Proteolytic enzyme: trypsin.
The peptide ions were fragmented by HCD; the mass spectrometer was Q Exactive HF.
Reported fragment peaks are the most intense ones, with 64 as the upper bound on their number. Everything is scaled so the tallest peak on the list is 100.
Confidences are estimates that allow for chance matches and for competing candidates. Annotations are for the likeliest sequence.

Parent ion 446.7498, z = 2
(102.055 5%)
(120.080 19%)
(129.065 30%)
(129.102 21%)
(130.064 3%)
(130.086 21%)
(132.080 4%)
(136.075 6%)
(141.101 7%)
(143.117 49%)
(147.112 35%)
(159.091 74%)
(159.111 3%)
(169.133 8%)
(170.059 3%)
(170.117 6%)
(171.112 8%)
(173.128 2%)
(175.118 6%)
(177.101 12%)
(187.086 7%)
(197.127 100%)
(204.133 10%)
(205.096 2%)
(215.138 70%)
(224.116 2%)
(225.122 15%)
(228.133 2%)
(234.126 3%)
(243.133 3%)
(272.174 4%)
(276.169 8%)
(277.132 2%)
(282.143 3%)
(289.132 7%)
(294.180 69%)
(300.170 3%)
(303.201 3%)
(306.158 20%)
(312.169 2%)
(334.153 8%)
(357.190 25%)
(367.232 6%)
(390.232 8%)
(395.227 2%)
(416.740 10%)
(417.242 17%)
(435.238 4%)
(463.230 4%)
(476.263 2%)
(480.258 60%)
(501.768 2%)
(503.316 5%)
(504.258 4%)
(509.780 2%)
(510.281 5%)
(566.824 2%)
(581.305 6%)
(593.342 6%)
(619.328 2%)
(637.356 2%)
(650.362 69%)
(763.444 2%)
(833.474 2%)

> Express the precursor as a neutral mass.
891.485 Da = 2 × (m/z − 1.00728).

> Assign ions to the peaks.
{"a1": 102.055, "immonium F": 120.080, "y1-H2O": 129.102, "y1-NH3": 130.086, "internal IG-CO": 143.117, "y1": 147.112, "immonium W": 159.091, "internal IG": 171.112, "a2": 215.138, "b2-H2O": 225.122, "b2": 243.133, "internal LW-CO": 272.174, "y2-H2O": 276.169, "b3-H2O": 282.143, "y2": 294.180, "internal LW": 300.170, "internal WF-CO": 306.158, "internal WF": 334.153, "internal GLW": 357.190, "b4-H2O": 395.227, "y3-NH3": 463.230, "y3": 480.258, "internal GLWF": 504.258, "b5-H2O": 581.305, "y4": 593.342, "y5": 650.362, "y6": 763.444}

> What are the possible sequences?
EIGLWFK (very strong)

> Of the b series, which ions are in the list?
b2.

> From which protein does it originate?
Nucleoside diphosphate kinase II, chloroplastic (NDPK2, O64903, Arabidopsis thaliana), residues 208 to 214; the same sequence is also encoded elsewhere (other genes: 1).

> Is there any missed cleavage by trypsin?
None present.

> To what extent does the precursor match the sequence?
Theory gives m/z 446.7500; the error is then -0.4 ppm.